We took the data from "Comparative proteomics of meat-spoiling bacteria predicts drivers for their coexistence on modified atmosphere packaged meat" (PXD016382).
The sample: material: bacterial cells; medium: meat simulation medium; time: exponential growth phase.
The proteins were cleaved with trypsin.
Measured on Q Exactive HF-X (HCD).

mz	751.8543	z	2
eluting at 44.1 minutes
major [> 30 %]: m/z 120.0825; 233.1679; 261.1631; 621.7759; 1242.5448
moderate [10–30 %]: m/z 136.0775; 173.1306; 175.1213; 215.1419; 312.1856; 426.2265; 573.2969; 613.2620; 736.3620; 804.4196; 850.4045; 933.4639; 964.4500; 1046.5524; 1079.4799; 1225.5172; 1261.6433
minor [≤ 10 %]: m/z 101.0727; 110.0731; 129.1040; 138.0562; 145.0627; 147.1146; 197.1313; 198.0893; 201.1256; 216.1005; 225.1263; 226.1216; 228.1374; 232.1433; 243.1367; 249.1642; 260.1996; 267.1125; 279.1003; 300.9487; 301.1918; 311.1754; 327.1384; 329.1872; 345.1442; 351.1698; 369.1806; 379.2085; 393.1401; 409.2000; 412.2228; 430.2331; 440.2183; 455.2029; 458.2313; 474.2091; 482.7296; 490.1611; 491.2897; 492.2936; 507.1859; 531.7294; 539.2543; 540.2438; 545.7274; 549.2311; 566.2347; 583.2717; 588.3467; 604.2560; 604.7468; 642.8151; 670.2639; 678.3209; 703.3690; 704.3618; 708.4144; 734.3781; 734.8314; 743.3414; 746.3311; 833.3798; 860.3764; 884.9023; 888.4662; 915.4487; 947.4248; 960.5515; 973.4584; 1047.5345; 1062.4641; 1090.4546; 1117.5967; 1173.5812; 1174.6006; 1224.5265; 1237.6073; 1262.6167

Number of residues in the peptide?
11 residues.

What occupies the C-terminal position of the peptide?
R (arginine).

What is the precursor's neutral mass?
From (m/z − 1.00728) × 2 we get 1501.694 Da.

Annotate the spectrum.
y1 = 175.1213, y2 = 312.1856, y3 = 426.2265, y4 = 573.2969, y5 = 736.3620, y6 = 850.4045, y7 = 964.4500, y7^2+ = 482.7296, y8 = 1079.4799, y8^2+ = 540.2438, y9 = 1242.5448, y9^2+ = 621.7759, y10^2+ = 678.3209, b2 = 261.1631, b4 = 539.2543, y3-17 = 409.2000, y6-17 = 833.3798, y7-17 = 947.4248, y8-17^2+ = 531.7294, y9-18 = 1224.5265, y9-17 = 1225.5172, y9-17^2+ = 613.2620, a2 = 233.1679, p-17^2+ = 743.3414, internal YD = 279.1003, immonium H = 110.0731, immonium F = 120.0825, immonium Y = 136.0775

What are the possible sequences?
* FIYDNNYFNHR, 99%
Probably co-isolated: EISGALETDNDVIK (2+, m/z 752.39): y1 = 147.1146, b2 = 243.1367, y2 = 260.1996, b5 = 458.2313, y5 = 588.3467, y6 = 703.3690, y7 = 804.4196, y8 = 933.4639, y9 = 1046.5524, y12 = 1261.6433